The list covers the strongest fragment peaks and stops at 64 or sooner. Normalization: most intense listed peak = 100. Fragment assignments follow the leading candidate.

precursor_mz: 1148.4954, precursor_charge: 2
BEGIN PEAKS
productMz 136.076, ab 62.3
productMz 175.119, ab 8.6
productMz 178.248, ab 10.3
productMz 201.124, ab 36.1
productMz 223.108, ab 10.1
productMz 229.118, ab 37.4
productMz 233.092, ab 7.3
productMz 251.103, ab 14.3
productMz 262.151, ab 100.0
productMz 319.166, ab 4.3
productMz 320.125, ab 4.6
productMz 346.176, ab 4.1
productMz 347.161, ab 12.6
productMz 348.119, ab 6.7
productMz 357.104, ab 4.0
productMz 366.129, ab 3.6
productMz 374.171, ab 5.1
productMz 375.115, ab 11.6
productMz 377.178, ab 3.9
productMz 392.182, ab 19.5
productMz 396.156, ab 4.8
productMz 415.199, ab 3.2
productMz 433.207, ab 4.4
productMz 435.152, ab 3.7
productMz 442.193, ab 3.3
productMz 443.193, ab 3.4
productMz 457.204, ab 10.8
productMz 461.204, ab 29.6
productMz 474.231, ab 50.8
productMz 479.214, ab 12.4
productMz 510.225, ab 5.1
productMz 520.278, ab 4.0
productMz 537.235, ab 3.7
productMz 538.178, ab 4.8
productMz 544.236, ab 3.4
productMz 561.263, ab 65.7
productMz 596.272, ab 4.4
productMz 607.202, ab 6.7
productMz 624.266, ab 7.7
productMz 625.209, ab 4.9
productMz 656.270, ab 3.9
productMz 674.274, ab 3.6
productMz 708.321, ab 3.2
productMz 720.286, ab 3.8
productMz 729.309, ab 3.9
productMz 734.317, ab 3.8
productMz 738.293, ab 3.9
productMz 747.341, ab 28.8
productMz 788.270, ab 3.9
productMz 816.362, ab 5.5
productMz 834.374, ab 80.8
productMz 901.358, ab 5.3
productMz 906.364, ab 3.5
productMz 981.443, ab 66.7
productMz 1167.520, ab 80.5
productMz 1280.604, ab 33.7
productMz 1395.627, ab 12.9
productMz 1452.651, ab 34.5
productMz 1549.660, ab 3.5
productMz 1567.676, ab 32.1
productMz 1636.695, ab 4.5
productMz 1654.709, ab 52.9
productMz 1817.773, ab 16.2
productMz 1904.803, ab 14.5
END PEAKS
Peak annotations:
y1	175.119
y2	262.151
y3	377.178
y4	474.231
y5	561.263
y6	747.341
y7	834.374
y8	981.443
y9	1167.520
y10	1280.604
y11	1395.627
y12	1452.651
y13	1567.676
y14	1654.709
y15	1817.773
y16	1904.803
b2	229.118
b3	392.182
b4	479.214
b6	729.309
b8	901.358
b13	1549.660
y4-NH3	457.204
y5-NH3	544.236
y7-H2O	816.362
y14-H2O	1636.695
b3-H2O	374.171
b4-H2O	461.204
b5-H2O	624.266
a2	201.124
int. YS-CO	223.108
int. YS-H2O	233.092
int. YS	251.103
int. YSD-H2O	348.119
int. YSD	366.129
int. SDGD	375.115
int. DIW	415.199
immonium Y	136.076
Assignment: DLYSYSDGDIWFSWSPDSR
Probability: 0.99
Modified residues: none; Theoretical neutral mass: 2294.9756 Da; Share of listed intensity explained: 89%; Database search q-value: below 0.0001; Measured neutral mass: 2294.976 Da

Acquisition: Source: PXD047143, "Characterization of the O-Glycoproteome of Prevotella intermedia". Taxonomy: Prevotella intermedia ATCC 25611 = DSM 20706. The sample: strain: ATCC 25611. Proteins were digested with trypsin. The instrument used was Orbitrap Fusion Lumos.